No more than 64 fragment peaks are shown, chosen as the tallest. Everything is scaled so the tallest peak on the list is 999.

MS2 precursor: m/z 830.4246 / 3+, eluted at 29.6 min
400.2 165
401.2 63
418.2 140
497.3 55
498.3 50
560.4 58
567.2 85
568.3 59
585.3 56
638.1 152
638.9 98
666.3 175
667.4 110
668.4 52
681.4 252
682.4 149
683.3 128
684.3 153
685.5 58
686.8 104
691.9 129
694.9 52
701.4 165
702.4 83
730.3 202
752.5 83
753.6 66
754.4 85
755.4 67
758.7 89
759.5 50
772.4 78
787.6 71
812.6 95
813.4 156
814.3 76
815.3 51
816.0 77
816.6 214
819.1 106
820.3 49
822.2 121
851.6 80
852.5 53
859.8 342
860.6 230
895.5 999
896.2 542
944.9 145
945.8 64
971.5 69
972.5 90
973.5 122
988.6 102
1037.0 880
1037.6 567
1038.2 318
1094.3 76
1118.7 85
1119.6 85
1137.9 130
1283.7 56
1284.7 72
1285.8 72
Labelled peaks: y7 at 681.4; y8 at 752.5; y9 at 851.6; y12 at 1118.7; y13^2+ at 638.1; y15^2+ at 730.3; y16^2+ at 787.6; y17^2+ at 816.0; y18^2+ at 859.8; y19^2+ at 895.5; y22^2+ at 1037.0; y24^3+ at 758.7; b4 at 418.2; b7 at 701.4; b8 at 772.4; b14^2+ at 686.8; y6-17 at 567.2; b4-18 at 400.2; b5-18 at 497.3; b6-17 at 585.3; b7-17 at 684.3; b8-18 at 754.4; b7 M+1 at 702.4; y9 M+1 at 852.5
Plausible peptides:
#1 TDSNPSVASGDAIRPAVVAPGHGTGR (99%)
Modified residues: none; Mass error: +4.1 ppm; Intensity explained: 48%; Cleavages seen: 12 of 25; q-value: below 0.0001; Precursor neutral mass: 2488.252 Da; Order taken from the database: T1-D2, S3-N4, P5-V7, A12-I13, P15-V17, P20-R26

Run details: This one is from Cutibacterium granulosum DSM 20700. enzyme=trypsin. MS/MS on Orbitrap Fusion Lumos, fragmentation by CID. The fragment scans are low resolution (about ±0.5 m/z).